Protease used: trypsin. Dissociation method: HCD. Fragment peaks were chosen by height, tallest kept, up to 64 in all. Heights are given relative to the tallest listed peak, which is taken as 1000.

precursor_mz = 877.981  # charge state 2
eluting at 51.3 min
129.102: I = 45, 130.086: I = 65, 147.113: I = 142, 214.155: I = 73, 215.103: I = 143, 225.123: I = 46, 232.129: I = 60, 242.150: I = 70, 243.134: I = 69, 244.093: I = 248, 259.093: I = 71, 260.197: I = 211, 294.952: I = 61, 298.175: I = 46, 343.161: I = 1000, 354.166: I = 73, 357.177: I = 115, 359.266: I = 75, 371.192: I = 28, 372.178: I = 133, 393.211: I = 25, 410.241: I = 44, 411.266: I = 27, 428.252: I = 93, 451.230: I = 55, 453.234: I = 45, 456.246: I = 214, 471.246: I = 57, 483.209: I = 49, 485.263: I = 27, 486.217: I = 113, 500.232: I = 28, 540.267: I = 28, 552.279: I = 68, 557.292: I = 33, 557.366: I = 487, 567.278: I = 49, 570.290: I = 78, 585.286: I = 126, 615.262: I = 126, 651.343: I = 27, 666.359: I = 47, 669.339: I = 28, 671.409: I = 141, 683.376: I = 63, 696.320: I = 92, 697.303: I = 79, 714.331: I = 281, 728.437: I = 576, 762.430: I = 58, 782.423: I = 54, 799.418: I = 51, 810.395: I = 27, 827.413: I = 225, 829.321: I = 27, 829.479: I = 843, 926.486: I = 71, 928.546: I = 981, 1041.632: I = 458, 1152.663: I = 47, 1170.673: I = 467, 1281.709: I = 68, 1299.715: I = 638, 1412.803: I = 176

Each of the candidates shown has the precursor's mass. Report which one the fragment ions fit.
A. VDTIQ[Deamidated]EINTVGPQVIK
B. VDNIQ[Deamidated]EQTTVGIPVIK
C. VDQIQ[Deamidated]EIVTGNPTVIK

Choice C (VDQIQ[Deamidated]EIVTGNPTVIK).

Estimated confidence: 99%
Interpreted peaks:
* 129.10 = y1-H2O
* 130.09 = y1-NH3
* 147.11 = y1
* 214.16 = internal-QI-CO
* 215.10 = b2
* 242.15 = internal-QI
* 243.13 = internal-IQ[Deamidated]
* 244.09 = internal-DQ
* 259.09 = internal-Q[Deamidated]E
* 260.20 = y2
* 298.18 = internal-PTV
* 343.16 = b3
* 354.17 = internal-IQ[Deamidated]E-H2O
* 357.18 = internal-DQI
* 359.27 = y3
* 371.19 = internal-QIQ[Deamidated]
* 372.18 = internal-IQ[Deamidated]E
* 428.25 = a4
* 456.25 = b4
* 471.25 = internal-Q[Deamidated]EIV
* 485.26 = internal-IQ[Deamidated]EI
* 486.22 = internal-DQIQ[Deamidated]
* 500.23 = internal-QIQ[Deamidated]E
* 557.29 = a5
* 557.37 = y5
* 567.28 = b5-H2O
* 585.29 = b5
* 671.41 = y6
* 696.32 = b6-H2O
* 697.30 = b6-NH3
* 714.33 = b6
* 728.44 = y7
* 799.42 = a7
* 810.40 = b7-NH3
* 827.41 = b7
* 829.48 = y8
* 926.49 = b8
* 928.55 = y9
* 1041.63 = y10
* 1152.66 = y11-H2O
* 1170.67 = y11
* 1281.71 = y12-H2O
* 1299.72 = y12
* 1412.80 = y13